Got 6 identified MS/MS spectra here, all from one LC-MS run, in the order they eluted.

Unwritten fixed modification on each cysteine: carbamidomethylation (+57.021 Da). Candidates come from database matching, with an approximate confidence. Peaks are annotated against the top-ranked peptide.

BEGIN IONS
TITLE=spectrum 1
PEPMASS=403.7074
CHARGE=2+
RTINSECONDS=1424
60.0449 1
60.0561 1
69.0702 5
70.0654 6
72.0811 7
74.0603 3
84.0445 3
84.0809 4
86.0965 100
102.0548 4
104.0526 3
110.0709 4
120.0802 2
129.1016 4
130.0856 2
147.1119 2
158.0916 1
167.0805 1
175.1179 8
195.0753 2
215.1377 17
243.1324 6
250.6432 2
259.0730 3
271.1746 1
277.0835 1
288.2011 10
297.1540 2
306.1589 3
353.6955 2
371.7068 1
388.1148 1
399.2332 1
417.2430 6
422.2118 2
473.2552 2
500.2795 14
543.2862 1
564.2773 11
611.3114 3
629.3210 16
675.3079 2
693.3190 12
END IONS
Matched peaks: y1 147.11, y5 417.24, y6 564.28, b2 243.13, y1-H2O 129.10, y1-NH3 130.09, y6-CH4SO 500.28, a1 102.05, a2 215.14, precursor-CH4SO²⁺ 371.71, immonium V 72.08, immonium E-H2O 84.04, immonium K-NH3 84.08, immonium L/I 86.10, immonium M 104.05
Best hit: ELM[+15.9949]GGVGK (confidence 85%); alternatively something else (confidence 15%)

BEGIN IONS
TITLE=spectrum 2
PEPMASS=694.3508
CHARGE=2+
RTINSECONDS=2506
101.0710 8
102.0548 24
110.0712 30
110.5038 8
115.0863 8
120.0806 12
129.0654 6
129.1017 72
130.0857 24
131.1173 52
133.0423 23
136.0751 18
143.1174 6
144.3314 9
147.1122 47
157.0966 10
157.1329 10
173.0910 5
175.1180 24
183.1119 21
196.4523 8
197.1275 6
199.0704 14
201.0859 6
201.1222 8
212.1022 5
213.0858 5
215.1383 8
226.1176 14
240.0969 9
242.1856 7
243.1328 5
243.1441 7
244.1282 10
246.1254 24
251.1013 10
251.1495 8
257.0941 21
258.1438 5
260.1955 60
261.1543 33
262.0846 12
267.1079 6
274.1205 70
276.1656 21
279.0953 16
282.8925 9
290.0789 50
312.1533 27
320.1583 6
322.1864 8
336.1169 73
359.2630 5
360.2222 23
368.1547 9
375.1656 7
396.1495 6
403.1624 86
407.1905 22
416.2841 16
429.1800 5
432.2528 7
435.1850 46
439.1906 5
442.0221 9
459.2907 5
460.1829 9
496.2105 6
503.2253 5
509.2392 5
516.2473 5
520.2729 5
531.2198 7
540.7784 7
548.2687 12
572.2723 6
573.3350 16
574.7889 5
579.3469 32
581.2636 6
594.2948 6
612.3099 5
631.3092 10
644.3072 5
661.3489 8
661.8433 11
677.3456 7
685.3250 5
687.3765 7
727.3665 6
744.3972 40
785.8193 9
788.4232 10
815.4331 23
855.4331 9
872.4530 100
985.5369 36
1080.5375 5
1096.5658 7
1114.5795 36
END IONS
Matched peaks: y1 147.11, y2 261.15, y3 360.22, y4 459.29, y6 573.34, y7 687.38, y8 744.40, y9 815.43, y10 872.45, y11 985.54, y12 1114.58, b2 274.12, b3 403.16, b4 516.25, b6 644.31, y1-H2O 129.10, y1-NH3 130.09, y2-H2O 243.14, y2-NH3 244.13, y8-NH3 727.37, y10-NH3 855.43, y12-H2O 1096.57, a2 246.13, a3 375.17, CELG internal 460.18, immonium E 102.05, immonium C(cam) 133.04
Best hit: ICELGAGNGGVVNK (confidence 99%)

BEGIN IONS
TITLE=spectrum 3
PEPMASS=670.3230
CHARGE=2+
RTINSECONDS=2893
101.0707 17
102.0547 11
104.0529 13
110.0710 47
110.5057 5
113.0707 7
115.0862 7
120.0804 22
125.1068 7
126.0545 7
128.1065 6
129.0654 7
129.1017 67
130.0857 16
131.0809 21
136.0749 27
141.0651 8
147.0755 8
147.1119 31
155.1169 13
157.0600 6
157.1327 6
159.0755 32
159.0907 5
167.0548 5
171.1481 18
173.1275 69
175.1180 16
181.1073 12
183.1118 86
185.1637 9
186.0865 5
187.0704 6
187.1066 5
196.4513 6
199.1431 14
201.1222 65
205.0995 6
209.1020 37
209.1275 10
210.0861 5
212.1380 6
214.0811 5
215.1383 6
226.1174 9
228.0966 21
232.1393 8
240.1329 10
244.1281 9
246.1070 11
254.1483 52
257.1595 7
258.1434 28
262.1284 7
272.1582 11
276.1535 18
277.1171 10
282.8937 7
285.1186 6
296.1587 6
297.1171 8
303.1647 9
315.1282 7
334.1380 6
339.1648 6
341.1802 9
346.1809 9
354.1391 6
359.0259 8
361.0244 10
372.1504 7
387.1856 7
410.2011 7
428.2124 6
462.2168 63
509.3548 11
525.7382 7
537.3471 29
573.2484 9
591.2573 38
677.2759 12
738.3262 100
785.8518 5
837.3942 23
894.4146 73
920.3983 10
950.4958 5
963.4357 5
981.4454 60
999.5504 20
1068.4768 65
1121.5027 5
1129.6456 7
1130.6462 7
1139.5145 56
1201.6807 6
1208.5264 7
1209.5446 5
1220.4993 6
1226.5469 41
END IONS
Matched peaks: y1 147.11, y2 276.15, y4 462.22, y5 591.26, y6 738.33, y7 837.39, y8 894.41, y9 981.45, y10 1068.48, y11 1139.51, y12 1226.55, b2 201.12, b3 272.16, y1-H2O 129.10, y1-NH3 130.09, y2-H2O 258.14, y3-H2O 387.19, y5-H2O 573.25, y9-H2O 963.44, y10-H2O²⁺ 525.74, y11-H2O 1121.50, y12-H2O 1208.53, b2-H2O 183.11, b3-H2O 254.15, b4-H2O 341.18, b5-H2O 428.21, a2 173.13, SA-CO internal 131.08, SA-H2O internal 141.07, SA internal 159.08, EG internal 187.07, SGV-H2O internal 226.12, SAS-H2O internal 228.10, SGV internal 244.13, SAS internal 246.11, FE internal 277.12, FEG internal 334.14, immonium E 102.05, immonium F 120.08
Best hit: LSASSGVFEGEEK (confidence 99%)

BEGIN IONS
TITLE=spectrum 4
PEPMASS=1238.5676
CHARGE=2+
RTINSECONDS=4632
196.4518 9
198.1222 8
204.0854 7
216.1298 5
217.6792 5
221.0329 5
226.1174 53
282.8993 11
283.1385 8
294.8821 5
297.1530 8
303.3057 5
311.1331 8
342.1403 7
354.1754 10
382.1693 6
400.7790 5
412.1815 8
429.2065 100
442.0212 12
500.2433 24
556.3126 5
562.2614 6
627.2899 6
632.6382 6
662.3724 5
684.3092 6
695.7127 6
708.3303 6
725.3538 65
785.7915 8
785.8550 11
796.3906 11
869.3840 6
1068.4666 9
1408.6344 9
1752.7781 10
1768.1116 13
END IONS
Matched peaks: y4 429.21, y5 500.24, y7 725.35, y8 796.39, b5 562.26, b10 1068.47, y4-NH3 412.18, y7-NH3 708.33, b3-NH3 311.13, b4-NH3 382.17, PQ-CO internal 198.12, PQ internal 226.12, ANP internal 283.14, APQ internal 297.15, PQQ internal 354.18
Best hit: QQAAYYGTANPQQMGAAPQAPQGQ (confidence 90%)

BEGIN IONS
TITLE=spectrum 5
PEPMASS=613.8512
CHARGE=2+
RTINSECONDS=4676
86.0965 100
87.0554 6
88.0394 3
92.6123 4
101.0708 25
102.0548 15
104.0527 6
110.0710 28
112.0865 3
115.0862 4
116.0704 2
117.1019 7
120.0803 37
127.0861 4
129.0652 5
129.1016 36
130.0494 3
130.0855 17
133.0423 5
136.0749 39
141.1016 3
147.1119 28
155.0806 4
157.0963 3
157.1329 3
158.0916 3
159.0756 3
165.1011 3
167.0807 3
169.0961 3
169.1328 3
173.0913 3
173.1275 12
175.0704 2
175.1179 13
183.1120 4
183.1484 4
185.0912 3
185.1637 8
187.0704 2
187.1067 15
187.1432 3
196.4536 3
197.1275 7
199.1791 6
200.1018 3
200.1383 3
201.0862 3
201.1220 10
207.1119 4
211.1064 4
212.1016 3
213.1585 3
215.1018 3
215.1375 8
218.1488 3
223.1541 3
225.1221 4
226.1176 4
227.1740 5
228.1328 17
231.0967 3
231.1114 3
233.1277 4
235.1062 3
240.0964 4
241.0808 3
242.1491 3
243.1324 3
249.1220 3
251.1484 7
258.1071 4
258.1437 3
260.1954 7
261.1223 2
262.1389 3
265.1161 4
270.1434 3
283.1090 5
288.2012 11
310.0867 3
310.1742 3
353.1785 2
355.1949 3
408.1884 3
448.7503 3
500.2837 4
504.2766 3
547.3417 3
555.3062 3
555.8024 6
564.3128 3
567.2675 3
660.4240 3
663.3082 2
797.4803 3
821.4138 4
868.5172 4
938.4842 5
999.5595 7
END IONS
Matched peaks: y1 147.11, y2 260.20, y5 547.34, y6 660.42, y7 797.48, y8 868.52, y9 999.56, y9²⁺ 500.28, y10²⁺ 564.31, b2 228.13, b5 567.27, y1-H2O 129.10, y1-NH3 130.09, y10-H2O²⁺ 555.31, y10-NH3²⁺ 555.80, b2-NH3 211.11, a2 200.14, immonium L/I 86.10, immonium Q 101.07, immonium M 104.05, immonium H 110.07
Best hit: VQMAHISSLIK (confidence 99%)

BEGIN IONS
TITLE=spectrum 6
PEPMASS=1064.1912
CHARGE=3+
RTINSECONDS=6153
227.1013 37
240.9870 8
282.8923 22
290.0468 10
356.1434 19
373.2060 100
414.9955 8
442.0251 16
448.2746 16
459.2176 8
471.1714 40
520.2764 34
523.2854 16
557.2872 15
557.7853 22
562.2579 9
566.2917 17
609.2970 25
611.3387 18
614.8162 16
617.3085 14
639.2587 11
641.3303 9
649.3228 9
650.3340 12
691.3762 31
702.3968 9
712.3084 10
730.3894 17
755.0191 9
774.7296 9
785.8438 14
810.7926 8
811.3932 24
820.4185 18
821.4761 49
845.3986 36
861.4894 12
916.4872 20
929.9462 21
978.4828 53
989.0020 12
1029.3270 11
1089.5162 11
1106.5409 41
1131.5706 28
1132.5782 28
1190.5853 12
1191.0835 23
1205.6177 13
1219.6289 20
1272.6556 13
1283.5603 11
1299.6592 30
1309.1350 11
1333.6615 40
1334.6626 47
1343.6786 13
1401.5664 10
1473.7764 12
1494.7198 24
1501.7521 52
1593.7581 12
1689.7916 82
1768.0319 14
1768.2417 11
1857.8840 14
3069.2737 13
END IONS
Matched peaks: y3 373.21, y4 520.28, y7 820.42, y9 978.48, y10 1106.54, y11 1219.63, y12 1334.66, y15 1689.79, y15²⁺ 845.40, y17 1857.88, y22²⁺ 1190.59, y28²⁺ 1494.72, b8 811.39, b12 1205.62, b13 1333.66, b15 1501.75, y10-NH3 1089.52, PE internal 227.10, PEE internal 356.14, PEED internal 471.17, PPISQ internal 523.29, PSSSIH internal 609.30, PAPEED internal 639.26, PEEDLQ internal 712.31, y22²⁺+i 1191.08
Best hit: TTPSSSIHPPISQPAPEEDLQSASNVFPEK (confidence 90%)

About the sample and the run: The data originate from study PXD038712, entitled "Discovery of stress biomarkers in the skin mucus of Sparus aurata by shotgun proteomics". The sample was obtained from Sparus aurata. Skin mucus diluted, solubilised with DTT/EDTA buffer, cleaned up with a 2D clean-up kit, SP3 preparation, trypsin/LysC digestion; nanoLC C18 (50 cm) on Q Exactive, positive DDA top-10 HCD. Sample details: material: skin mucus; treatment: hypoxia. Protease used: trypsin. The spectra were recorded on Q Exactive.